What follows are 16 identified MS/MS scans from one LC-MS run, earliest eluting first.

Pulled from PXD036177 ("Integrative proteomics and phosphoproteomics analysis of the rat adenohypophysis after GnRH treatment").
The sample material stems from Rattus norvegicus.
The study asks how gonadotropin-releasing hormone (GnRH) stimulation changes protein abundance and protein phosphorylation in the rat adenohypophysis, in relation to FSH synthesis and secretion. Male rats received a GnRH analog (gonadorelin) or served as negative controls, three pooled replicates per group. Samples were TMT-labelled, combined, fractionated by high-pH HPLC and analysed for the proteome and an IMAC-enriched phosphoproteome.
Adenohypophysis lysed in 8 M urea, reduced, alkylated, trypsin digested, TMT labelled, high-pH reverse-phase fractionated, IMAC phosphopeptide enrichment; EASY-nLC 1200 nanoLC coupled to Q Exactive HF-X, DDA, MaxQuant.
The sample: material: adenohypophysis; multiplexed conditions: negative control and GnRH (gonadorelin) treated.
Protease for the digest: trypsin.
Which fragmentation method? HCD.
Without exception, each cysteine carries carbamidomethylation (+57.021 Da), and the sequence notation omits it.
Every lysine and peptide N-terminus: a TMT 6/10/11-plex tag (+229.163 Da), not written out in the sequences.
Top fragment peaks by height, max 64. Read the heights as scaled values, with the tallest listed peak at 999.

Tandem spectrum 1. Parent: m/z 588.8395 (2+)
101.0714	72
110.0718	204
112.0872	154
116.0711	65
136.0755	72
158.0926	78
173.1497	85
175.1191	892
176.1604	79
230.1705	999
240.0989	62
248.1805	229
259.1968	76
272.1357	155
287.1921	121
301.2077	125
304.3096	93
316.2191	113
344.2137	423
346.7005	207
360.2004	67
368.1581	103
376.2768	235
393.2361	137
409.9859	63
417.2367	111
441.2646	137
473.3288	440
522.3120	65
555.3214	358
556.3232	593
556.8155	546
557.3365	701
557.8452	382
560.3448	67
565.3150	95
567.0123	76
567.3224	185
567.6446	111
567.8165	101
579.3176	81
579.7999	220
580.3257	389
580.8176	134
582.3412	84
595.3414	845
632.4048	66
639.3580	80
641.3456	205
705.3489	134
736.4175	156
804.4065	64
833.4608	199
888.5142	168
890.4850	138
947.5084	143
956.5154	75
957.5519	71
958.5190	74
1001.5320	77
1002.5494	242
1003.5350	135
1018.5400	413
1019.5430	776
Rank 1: GGPPGPPVNR, almost certain
Elemental formula: C49[13C]4H86N15[15N]O14 | Error: +2.6 ppm | Measured neutral mass: 1175.664 Da | Residues whose order the peaks leave open: P6-V8
Ions assigned:
- y(1), 175.1191
- y(5), 582.3412
- y(6), 639.3580
- y(7), 736.4175
- y(8), 833.4608
- y(8)^2, 417.2367
- y(9), 890.4850
- b(1), 287.1921
- b(2), 344.2137
- b(3), 441.2646
- b(5), 595.3414
- b(8), 888.5142
- b(9), 1002.5494
- y(1)-NH3, 158.0926
- y(2)-NH3, 272.1357
- y(5)-NH3, 565.3150
- a(1), 259.1968
- a(2), 316.2191
- prec-NH3^2, 580.3257
- immonium R-NH3, 112.0872
- intact tag, 230.1705

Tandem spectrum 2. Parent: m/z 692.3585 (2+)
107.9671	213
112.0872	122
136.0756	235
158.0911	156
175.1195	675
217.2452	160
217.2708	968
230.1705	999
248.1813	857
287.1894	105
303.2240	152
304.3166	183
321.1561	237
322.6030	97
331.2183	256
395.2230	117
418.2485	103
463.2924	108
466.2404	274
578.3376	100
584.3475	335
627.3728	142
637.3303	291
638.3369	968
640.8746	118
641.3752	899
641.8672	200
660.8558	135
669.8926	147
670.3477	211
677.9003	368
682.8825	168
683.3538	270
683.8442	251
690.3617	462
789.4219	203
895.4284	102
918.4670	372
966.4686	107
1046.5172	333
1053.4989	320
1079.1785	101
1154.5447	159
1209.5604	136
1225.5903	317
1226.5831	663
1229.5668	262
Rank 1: TSASNVEQYR, almost certain
Elemental formula: C55[13C]4H95N16[15N]O21 | Error: +2.3 ppm | Measured neutral mass: 1382.702 Da | Residues whose order the peaks leave open: S4-N5
Ions assigned:
- y(1), 175.1195
- y(3), 466.2404
- y(7), 895.4284
- y(8), 966.4686
- y(9), 1053.4989
- b(1), 331.2183
- b(2), 418.2485
- b(5), 690.3617
- b(6), 789.4219
- b(7), 918.4670
- b(8), 1046.5172
- y(1)-NH3, 158.0911
- y(2)-NH3, 321.1561
- a(1), 303.2240
- prec-H2O^2, 683.3538
- prec-NH3^2, 683.8442
- immonium R-NH3, 112.0872
- immonium Y, 136.0756
- intact tag, 230.1705

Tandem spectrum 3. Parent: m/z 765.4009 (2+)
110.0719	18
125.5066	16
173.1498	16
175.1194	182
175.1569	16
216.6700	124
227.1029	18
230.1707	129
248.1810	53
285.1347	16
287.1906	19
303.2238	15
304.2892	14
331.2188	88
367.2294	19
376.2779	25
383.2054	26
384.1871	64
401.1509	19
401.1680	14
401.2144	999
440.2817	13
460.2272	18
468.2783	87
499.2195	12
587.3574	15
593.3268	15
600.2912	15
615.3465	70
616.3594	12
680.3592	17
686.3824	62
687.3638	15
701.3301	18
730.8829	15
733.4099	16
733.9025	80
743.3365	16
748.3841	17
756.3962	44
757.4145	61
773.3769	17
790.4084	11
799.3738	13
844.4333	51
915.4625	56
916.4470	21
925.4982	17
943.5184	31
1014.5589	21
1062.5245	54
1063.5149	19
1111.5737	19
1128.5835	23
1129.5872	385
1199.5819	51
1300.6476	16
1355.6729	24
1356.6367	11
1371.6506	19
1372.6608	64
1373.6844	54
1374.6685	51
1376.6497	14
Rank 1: THFAASVADPER, almost certain
Elemental formula: C64[13C]4H105N18[15N]O21 | Error: +2.3 ppm | Measured neutral mass: 1528.787 Da | Residues whose order the peaks leave open: S6-V7, P10-E11
Ions assigned:
- y(1), 175.1194
- y(3), 401.2144
- y(7), 773.3769
- y(9), 915.4625
- y(10), 1062.5245
- y(11), 1199.5819
- y(11)^2, 600.2912
- b(1), 331.2188
- b(2), 468.2783
- b(3), 615.3465
- b(4), 686.3824
- b(5), 757.4145
- b(7), 943.5184
- b(8), 1014.5589
- b(9), 1129.5872
- b(11), 1355.6729
- y(3)-H2O, 383.2054
- y(3)-NH3, 384.1871
- y(4)-NH3, 499.2195
- b(9)-H2O, 1111.5737
- a(1), 303.2238
- a(2), 440.2817
- a(3), 587.3574
- prec-H2O^2, 756.3962
- int(PE), 227.1029
- int(HF), 285.1347
- immonium H, 110.0719
- intact tag, 230.1707

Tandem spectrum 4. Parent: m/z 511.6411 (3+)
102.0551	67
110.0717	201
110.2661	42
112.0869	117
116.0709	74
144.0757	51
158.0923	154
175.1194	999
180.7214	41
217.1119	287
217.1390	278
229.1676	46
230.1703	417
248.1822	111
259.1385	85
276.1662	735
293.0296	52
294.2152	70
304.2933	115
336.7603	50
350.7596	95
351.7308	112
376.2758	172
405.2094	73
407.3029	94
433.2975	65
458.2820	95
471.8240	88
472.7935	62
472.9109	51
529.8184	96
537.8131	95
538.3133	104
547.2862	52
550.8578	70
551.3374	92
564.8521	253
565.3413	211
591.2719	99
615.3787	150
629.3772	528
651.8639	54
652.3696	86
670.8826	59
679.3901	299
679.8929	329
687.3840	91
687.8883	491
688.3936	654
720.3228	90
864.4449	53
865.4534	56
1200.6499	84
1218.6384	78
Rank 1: KLLEGEETR, almost certain
Elemental formula: C61[13C]8H119N15[15N]2O21 | Error: +2.6 ppm | Measured neutral mass: 1531.901 Da | Residues whose order the peaks leave open: G5-E6
Ions assigned:
- y(1), 175.1194
- y(2), 276.1662
- y(3), 405.2094
- y(5), 591.2719
- y(6), 720.3228
- b(1)^2, 294.2152
- b(2)^2, 350.7596
- b(3)^2, 407.3029
- b(4)^2, 471.8240
- b(6)^2, 564.8521
- b(7)^2, 629.3772
- b(8)^2, 679.8929
- y(1)-NH3, 158.0923
- y(2)-NH3, 259.1385
- immonium E, 102.0551
- immonium R-NH3, 112.0869
- intact tag, 230.1703

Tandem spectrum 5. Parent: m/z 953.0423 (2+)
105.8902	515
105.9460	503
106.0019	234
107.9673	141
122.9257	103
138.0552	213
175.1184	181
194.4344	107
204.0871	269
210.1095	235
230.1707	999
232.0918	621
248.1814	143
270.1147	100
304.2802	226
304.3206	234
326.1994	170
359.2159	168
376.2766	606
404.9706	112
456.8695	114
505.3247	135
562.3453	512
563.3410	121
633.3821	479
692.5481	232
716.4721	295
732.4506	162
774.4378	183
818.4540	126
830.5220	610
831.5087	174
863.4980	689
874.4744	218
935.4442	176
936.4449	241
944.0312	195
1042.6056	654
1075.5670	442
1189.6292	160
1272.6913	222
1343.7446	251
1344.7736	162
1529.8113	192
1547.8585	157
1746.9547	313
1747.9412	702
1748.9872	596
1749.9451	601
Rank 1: EKNPDMVAGEK, almost certain
Elemental formula: C74[13C]12H144N17[15N]3O25S | Error: +2.9 ppm | Measured neutral mass: 1904.070 Da | Residues whose order the peaks leave open: P4-D5
Ions assigned:
- y(1), 376.2766
- y(2), 505.3247
- y(3), 562.3453
- y(4), 633.3821
- y(5), 732.4506
- y(6), 863.4980
- y(8), 1075.5670
- y(9), 1189.6292
- b(1), 359.2159
- b(2), 716.4721
- b(3), 830.5220
- b(5), 1042.6056
- b(7), 1272.6913
- b(8), 1343.7446
- b(10), 1529.8113
- prec-H2O^2, 944.0312
- intact tag, 230.1707

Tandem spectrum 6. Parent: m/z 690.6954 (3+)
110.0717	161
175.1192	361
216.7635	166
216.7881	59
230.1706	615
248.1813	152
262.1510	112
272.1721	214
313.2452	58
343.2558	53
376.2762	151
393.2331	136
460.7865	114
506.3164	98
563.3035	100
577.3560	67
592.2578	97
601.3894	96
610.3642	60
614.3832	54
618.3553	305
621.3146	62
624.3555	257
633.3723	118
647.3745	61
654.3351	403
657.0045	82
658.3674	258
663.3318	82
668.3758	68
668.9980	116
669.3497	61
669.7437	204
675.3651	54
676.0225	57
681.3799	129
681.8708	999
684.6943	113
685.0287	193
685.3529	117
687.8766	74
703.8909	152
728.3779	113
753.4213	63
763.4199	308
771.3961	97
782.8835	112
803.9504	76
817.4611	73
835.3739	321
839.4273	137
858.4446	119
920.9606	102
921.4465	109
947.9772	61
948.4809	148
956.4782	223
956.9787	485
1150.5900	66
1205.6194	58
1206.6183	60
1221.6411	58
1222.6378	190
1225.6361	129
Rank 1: YLAADKDGNVTCER, almost certain
Elemental formula: C82[13C]8H146N22[15N]2O29S | Error: +1.3 ppm | Measured neutral mass: 2069.064 Da | Residues whose order the peaks leave open: A4-D5, K6-D7, G8-N9, C12-E13
Ions assigned:
- y(1), 175.1192
- y(7), 835.3739
- y(9)^2, 654.3351
- y(12)^2, 782.8835
- y(13)^2, 839.4273
- b(1), 393.2331
- b(2), 506.3164
- b(3), 577.3560
- b(5), 763.4199
- b(7)^2, 618.3553
- b(9)^2, 703.8909
- b(10)^2, 753.4213
- b(11)^2, 803.9504
- b(13)^2, 948.4809
- prec-H2O^3, 684.6943
- prec-NH3^3, 685.0287
- intact tag, 230.1706

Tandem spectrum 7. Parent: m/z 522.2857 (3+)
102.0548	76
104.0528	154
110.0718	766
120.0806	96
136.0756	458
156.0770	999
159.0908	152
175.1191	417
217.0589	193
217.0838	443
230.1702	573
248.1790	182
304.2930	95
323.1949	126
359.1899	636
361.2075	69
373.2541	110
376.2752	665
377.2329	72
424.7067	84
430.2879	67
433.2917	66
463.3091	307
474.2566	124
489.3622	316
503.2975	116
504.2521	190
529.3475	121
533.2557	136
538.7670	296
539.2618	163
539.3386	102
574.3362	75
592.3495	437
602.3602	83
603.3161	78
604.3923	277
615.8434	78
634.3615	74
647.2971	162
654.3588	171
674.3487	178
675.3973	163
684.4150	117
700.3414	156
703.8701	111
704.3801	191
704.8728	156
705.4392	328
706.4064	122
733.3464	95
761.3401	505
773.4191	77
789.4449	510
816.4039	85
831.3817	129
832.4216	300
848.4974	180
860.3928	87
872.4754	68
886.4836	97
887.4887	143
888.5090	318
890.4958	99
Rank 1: MGDNNVIESK, almost certain
Elemental formula: C60[13C]8H115N15[15N]2O22S | Error: +1.3 ppm | Measured neutral mass: 1563.835 Da | Residues whose order the peaks leave open: G2-D3
Ions assigned:
- y(1), 376.2752
- y(2), 463.3091
- y(3), 592.3495
- y(4), 705.4392
- b(1), 361.2075
- b(3), 533.2557
- b(4), 647.2971
- b(5), 761.3401
- y(3)-H2O, 574.3362
- a(5), 733.3464
- immonium E, 102.0548
- immonium M, 104.0528
- intact tag, 230.1702

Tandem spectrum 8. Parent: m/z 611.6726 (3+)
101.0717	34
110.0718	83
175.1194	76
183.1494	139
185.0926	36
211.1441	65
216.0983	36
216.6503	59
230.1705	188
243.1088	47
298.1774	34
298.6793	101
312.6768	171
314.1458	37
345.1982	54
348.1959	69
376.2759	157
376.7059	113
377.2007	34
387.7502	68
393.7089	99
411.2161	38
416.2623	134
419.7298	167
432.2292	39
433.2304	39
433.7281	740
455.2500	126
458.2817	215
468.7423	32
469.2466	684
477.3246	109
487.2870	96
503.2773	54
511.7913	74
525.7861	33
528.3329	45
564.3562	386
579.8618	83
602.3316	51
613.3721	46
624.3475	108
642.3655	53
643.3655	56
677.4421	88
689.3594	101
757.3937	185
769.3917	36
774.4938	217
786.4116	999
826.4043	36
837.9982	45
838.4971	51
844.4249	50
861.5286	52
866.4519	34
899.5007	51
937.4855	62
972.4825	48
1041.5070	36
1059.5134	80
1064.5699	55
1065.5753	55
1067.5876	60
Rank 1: DIPSDSQSPISTK, almost certain
Elemental formula: C73[13C]8H135N17[15N]2O28 | Error: +1.5 ppm | Measured neutral mass: 1831.996 Da | Residues whose order the peaks leave open: P3-S4
Ions assigned:
- y(1), 376.2759
- y(2), 477.3246
- y(3), 564.3562
- y(4), 677.4421
- y(5), 774.4938
- y(5)^2, 387.7502
- y(6), 861.5286
- b(1), 345.1982
- b(2), 458.2817
- b(4), 642.3655
- b(5), 757.3937
- b(6), 844.4249
- b(7), 972.4825
- b(8), 1059.5134
- b(8)-H2O, 1041.5070
- int(IPS), 298.1774
- immonium Q, 101.0717
- intact tag, 230.1705

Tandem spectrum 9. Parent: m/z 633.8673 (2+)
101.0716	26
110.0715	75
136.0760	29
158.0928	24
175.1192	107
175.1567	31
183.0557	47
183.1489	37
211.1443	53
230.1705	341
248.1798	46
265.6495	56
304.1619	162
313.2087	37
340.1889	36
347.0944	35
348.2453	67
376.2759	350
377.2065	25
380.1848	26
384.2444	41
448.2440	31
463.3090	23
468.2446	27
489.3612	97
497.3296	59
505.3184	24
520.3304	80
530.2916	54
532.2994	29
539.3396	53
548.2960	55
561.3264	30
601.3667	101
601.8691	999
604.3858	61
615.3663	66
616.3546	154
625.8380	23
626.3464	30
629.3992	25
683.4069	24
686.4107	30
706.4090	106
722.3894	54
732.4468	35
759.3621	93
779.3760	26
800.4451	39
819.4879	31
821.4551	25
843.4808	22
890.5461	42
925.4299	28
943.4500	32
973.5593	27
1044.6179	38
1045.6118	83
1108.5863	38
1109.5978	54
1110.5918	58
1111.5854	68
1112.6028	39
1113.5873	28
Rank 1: M(+15.99)AIWGSK, almost certain
Elemental formula: C52[13C]8H97N11[15N]2O14S | Error: -0.6 ppm | Measured neutral mass: 1265.720 Da | Residues whose order the peaks leave open: none
Ions assigned:
- y(1), 376.2759
- y(2), 463.3090
- y(3), 520.3304
- y(4), 706.4090
- y(5), 819.4879
- b(1), 377.2065
- b(2), 448.2440
- b(3), 561.3264
- b(2)-CH4SO, 384.2444
- b(3)-CH4SO, 497.3296
- b(4)-CH4SO, 683.4069
- prec-CH4SO^2, 601.8691
- intact tag, 230.1705

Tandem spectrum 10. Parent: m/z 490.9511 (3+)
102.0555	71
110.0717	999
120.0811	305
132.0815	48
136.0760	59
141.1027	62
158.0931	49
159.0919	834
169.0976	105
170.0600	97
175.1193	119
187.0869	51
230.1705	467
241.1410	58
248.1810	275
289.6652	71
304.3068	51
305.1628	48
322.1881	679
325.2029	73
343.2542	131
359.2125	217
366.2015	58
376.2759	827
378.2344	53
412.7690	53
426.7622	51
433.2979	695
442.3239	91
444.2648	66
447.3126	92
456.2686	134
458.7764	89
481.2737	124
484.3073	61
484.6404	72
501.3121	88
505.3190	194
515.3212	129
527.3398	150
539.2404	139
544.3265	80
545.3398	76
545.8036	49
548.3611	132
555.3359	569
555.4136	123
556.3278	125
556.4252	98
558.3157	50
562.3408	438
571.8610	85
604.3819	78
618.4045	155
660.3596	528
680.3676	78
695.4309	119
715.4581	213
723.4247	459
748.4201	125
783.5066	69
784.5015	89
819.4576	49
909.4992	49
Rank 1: EPVPAWEGK, almost certain
Elemental formula: C63[13C]8H109N13[15N]2O18 | Error: +2.1 ppm | Measured neutral mass: 1469.831 Da | Residues whose order the peaks leave open: none
Ions assigned:
- y(1), 376.2759
- y(2), 433.2979
- y(3), 562.3408
- y(4), 748.4201
- y(5), 819.4576
- b(1), 359.2125
- b(2), 456.2686
- b(3), 555.3359
- b(5), 723.4247
- b(6), 909.4992
- y(3)-H2O, 544.3265
- y(4)-NH3^2, 366.2015
- a(3), 527.3398
- a(5), 695.4309
- immonium E, 102.0555
- immonium W, 159.0919
- intact tag, 230.1705

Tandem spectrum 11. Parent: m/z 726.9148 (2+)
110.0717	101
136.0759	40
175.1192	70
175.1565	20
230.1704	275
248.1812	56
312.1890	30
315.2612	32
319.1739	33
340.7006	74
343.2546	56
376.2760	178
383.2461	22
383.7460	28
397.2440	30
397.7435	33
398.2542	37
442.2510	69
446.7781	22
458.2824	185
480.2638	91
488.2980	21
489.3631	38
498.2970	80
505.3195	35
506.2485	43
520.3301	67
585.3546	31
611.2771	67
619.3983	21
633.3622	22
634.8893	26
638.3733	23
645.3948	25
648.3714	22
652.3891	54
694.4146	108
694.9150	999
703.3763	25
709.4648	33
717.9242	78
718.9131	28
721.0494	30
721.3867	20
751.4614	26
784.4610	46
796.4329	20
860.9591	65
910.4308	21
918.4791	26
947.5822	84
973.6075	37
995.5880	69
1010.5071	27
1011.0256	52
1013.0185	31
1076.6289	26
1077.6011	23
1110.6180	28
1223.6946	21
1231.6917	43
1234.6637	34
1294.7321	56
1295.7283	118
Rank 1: M(+15.99)EPVVFEK, highly likely
Elemental formula: C61[13C]8H111N11[15N]2O18S | Error: +3.5 ppm | Measured neutral mass: 1451.815 Da | Residues whose order the peaks leave open: P3-V4
Ions assigned:
- y(1), 376.2760
- y(2), 505.3195
- y(3), 652.3891
- y(4), 751.4614
- y(6), 947.5822
- y(7), 1076.6289
- b(2), 506.2485
- y(2)-NH3, 488.2980
- b(2)-CH4SO, 442.2510
- b(4)-CH4SO, 638.3733
- prec-CH4SO^2, 694.9150
- intact tag, 230.1704

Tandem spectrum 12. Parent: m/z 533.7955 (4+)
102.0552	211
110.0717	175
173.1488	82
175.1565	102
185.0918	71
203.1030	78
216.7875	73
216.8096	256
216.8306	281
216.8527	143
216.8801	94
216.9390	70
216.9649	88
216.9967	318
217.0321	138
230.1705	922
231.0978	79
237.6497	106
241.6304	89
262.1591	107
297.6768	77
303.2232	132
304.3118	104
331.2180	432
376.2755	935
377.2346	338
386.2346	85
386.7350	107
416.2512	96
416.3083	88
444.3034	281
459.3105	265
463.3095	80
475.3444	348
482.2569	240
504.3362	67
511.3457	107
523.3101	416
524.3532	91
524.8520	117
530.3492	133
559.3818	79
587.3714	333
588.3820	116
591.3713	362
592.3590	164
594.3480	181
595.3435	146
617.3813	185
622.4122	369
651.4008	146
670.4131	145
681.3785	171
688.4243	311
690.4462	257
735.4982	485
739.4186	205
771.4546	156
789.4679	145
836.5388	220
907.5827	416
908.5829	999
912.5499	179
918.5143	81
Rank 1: DHLVTAYNHLFESK, highly likely
Elemental formula: C92[13C]8H152N22[15N]2O27 | Error: +2.9 ppm | Measured neutral mass: 2131.153 Da | Residues whose order the peaks leave open: D1-H2, V4-L10
Ions assigned:
- y(1), 376.2755
- y(2), 463.3095
- y(3), 592.3590
- y(4), 739.4186
- b(2), 482.2569
- b(2)^2, 241.6304
- b(3), 595.3435
- immonium E, 102.0552
- immonium H, 110.0717
- intact tag, 230.1705

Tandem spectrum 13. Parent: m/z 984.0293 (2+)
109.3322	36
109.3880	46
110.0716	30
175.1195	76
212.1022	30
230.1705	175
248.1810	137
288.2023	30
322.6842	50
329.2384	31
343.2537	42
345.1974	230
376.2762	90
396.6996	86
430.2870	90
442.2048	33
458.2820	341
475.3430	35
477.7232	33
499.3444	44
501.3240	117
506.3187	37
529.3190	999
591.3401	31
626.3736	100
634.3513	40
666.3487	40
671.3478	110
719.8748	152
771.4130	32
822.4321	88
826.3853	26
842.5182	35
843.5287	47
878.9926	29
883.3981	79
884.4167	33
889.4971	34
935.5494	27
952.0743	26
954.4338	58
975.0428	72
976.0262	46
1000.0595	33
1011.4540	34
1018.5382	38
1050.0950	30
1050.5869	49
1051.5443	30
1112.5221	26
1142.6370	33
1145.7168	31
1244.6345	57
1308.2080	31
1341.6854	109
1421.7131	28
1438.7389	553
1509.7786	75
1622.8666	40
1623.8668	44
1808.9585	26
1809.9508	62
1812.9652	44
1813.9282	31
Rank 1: DLAPPPEECLQLISR, almost certain
Elemental formula: C83[13C]4H144N21[15N]O27S | Error: +2.2 ppm | Measured neutral mass: 1966.044 Da | Residues whose order the peaks leave open: P6-E7, C9-S14
Ions assigned:
- y(1), 175.1195
- y(7), 889.4971
- y(8), 1018.5382
- y(10), 1244.6345
- y(11), 1341.6854
- y(11)^2, 671.3478
- y(12), 1438.7389
- y(12)^2, 719.8748
- y(13), 1509.7786
- y(14), 1622.8666
- b(1), 345.1974
- b(2), 458.2820
- b(3), 529.3190
- b(4), 626.3736
- y(12)-NH3, 1421.7131
- a(2), 430.2870
- a(3), 501.3240
- intact tag, 230.1705
- y(14) isotope, 1623.8668

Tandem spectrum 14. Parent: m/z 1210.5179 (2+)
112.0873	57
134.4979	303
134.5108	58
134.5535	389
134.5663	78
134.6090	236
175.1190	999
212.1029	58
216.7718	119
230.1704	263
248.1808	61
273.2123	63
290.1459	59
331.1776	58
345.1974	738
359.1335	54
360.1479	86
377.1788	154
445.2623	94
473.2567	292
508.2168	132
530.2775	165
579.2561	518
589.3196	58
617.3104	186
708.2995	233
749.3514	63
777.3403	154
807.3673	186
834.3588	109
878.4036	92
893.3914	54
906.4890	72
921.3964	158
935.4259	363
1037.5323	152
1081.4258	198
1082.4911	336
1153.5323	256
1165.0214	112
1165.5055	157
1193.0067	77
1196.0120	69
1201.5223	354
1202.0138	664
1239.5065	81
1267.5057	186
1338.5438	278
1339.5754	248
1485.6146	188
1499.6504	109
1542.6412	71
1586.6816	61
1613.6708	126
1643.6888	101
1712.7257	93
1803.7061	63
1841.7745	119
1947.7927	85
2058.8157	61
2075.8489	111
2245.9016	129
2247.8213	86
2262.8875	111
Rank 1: DQGSCGSCWAFGAVEAMSDR, almost certain
Elemental formula: C96[13C]4H151N28[15N]O35S3 | Error: +0.8 ppm | Measured neutral mass: 2419.021 Da | Residues whose order the peaks leave open: none
Ions assigned:
- y(1), 175.1190
- y(2), 290.1459
- y(3), 377.1788
- y(4), 508.2168
- y(5), 579.2561
- y(6), 708.2995
- y(7), 807.3673
- y(8), 878.4036
- y(9), 935.4259
- y(10), 1082.4911
- y(11), 1153.5323
- y(13), 1499.6504
- y(14), 1586.6816
- y(15), 1643.6888
- y(18), 1947.7927
- y(19), 2075.8489
- b(1), 345.1974
- b(2), 473.2567
- b(3), 530.2775
- b(4), 617.3104
- b(5), 777.3403
- b(6), 834.3588
- b(7), 921.3964
- b(8), 1081.4258
- b(9), 1267.5057
- b(10), 1338.5438
- b(11), 1485.6146
- b(12), 1542.6412
- b(13), 1613.6708
- b(14), 1712.7257
- b(15), 1841.7745
- b(19), 2245.9016
- y(3)-NH3, 360.1479
- y(19)-NH3, 2058.8157
- a(2), 445.2623
- a(9), 1239.5065
- prec-H2O^2, 1201.5223
- prec-NH3^2, 1202.0138
- immonium R-NH3, 112.0873
- intact tag, 230.1704

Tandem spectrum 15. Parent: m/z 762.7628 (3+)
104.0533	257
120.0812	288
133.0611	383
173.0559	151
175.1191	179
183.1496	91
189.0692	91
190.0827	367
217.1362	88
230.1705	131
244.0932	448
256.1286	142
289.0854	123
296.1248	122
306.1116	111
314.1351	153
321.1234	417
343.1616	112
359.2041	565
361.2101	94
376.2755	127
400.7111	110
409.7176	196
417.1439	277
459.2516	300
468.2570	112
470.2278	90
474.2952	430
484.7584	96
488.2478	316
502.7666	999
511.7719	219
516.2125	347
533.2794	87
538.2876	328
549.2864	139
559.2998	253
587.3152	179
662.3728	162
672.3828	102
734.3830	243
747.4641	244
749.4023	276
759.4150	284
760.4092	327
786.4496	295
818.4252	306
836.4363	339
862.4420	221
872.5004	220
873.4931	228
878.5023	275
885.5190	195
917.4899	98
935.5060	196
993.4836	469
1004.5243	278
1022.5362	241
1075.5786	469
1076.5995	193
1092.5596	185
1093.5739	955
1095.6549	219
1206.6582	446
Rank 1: VIFTGMPTDPLVGEQVVVR, highly likely
Elemental formula: C101[13C]4H173N24[15N]O29S | Error: +0.4 ppm | Measured neutral mass: 2285.267 Da | Residues whose order the peaks leave open: V1-G5, P7-T8, P10-L11, G13-V18
Ions assigned:
- y(1), 175.1191
- y(7), 786.4496
- y(8), 885.5190
- y(10), 1095.6549
- b(5), 747.4641
- b(6), 878.5023
- b(8), 1076.5995
- immonium M, 104.0533
- immonium F, 120.0812
- intact tag, 230.1705

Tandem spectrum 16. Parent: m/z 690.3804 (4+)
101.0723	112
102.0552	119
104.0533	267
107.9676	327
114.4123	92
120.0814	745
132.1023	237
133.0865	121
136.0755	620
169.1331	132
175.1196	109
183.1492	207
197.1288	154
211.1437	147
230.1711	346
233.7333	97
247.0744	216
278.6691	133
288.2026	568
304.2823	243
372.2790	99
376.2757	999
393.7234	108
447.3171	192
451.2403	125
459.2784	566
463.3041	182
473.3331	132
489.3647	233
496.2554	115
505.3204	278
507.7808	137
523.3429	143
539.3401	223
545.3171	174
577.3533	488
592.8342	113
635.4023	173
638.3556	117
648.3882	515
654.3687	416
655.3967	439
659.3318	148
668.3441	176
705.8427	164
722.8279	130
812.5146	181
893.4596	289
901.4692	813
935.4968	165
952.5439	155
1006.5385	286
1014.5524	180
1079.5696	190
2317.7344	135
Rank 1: SAAPVMDLLGLDAPVACSIANSK, highly likely
Elemental formula: C114[13C]8H206N28[15N]2O37S2 | Error: +4.1 ppm | Measured neutral mass: 2757.492 Da | Residues whose order the peaks leave open: S1-A3, P4-V5, M6-D7, L9-A13, P14-V15, A16-I19
Ions assigned:
- y(1), 376.2757
- y(2), 463.3041
- y(3), 577.3533
- y(4), 648.3882
- y(8), 1079.5696
- y(10)^2, 638.3556
- b(3), 459.2784
- b(5), 655.3967
- b(7), 901.4692
- b(8), 1014.5524
- y(7)-NH3^2, 496.2554
- immonium M, 104.0533
- intact tag, 230.1711